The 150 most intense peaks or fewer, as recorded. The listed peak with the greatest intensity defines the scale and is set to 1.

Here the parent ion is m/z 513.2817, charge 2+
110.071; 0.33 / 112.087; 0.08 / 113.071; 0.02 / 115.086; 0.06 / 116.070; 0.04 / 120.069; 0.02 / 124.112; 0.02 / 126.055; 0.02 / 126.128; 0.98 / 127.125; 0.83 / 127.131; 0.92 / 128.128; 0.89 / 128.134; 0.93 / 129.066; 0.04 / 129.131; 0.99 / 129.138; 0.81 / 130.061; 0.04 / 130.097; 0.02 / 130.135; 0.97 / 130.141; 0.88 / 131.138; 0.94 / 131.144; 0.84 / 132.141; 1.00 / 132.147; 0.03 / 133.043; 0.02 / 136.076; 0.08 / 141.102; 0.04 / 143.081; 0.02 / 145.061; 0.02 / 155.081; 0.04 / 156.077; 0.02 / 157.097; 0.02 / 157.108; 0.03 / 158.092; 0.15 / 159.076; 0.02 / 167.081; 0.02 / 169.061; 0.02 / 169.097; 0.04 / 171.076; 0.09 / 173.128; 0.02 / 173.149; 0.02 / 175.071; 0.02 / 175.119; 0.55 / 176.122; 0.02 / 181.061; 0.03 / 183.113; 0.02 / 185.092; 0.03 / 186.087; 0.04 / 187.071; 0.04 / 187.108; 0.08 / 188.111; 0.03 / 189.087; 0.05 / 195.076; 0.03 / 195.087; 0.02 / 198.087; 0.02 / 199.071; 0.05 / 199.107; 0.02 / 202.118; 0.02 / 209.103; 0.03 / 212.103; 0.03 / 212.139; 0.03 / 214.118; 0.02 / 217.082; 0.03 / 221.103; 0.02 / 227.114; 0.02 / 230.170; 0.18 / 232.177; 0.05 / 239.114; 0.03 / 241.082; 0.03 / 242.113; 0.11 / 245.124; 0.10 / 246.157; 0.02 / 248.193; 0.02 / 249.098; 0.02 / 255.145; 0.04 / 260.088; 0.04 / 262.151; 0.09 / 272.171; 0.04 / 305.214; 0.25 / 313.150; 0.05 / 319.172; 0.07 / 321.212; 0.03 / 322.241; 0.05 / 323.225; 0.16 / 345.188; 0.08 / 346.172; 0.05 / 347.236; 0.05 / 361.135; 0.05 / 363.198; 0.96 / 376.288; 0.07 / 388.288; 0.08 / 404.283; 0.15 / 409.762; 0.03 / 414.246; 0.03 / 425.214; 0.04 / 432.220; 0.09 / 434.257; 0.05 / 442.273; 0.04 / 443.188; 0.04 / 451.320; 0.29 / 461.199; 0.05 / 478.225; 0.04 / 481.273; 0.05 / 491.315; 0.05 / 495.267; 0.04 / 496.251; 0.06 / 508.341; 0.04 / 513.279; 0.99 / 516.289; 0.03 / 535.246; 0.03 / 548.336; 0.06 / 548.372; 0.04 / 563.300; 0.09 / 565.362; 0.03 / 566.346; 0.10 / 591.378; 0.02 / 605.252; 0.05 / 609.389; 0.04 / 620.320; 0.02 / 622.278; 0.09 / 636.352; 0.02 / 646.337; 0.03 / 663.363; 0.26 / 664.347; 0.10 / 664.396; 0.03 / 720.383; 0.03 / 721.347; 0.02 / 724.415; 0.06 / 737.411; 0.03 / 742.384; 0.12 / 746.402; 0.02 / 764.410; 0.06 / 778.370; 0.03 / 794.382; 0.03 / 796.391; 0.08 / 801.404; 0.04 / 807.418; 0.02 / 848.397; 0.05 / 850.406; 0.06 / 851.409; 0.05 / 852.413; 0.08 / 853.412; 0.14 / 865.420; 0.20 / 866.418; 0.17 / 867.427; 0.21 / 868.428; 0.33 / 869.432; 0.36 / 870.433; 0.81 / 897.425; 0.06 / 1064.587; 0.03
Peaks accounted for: 175.119 [y(1) +R]; 262.151 [y(2) +S]; 363.198 [y(3) +T]; 478.225 [y(4) +N[+0.9840]]; 535.246 [y(5) +G]; 622.278 [y(6) +S]; 404.283 [b(1) +[+304.2071]-V]; 491.315 [b(2) +S]; 548.336 [b(3) +G]; 663.363 [b(4) +N[+0.9840]]; 764.410 [b(5) +T]; 157.108 [y(1)-H2O]; 158.092 [y(1)-NH3]; 245.124 [y(2)-NH3]; 345.188 [y(3)-H2O]; 346.172 [y(3)-NH3]; 461.199 [y(4)-NH3]; 605.252 [y(6)-NH3]; 646.337 [b(4)-NH3]; 746.402 [b(5)-H2O]; 376.288 [a(1)]; 513.279 [prec 2+]; 260.088 [internal SGN[+0.9840]]; 361.135 [internal SGN[+0.9840]T]; 112.087 [immonium R-NH3]; 305.214 [tag ion]; 126.128 [tag reporter]; 127.125 [tag reporter]; 127.131 [tag reporter]; 128.128 [tag reporter]; 128.134 [tag reporter]; 129.131 [tag reporter]; 129.138 [tag reporter]; 130.135 [tag reporter]; 130.141 [tag reporter]; 131.138 [tag reporter]; 131.144 [tag reporter]; 132.141 [tag reporter]; 132.147 [tag reporter]; 176.122 [y(1) isotope]
Potential peptides: {"[+304.2071]-VSGN[+0.9840]TSR": "near certain"}
Mods: a TMTpro tag on the N-terminus and deamidation on N4
Formula: C35[13C]7H73N11[15N]2O16
Mass error: +1.4 ppm
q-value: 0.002
Neutral mass: 1024.549 Da

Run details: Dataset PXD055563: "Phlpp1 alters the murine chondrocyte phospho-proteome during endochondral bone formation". The sample material stems from Mus musculus. Recorded for this sample: material: chondrocytes; extract: total protein (unenriched); fraction: 06. The digest was prepared with trypsin. Instrument | Orbitrap Fusion Lumos.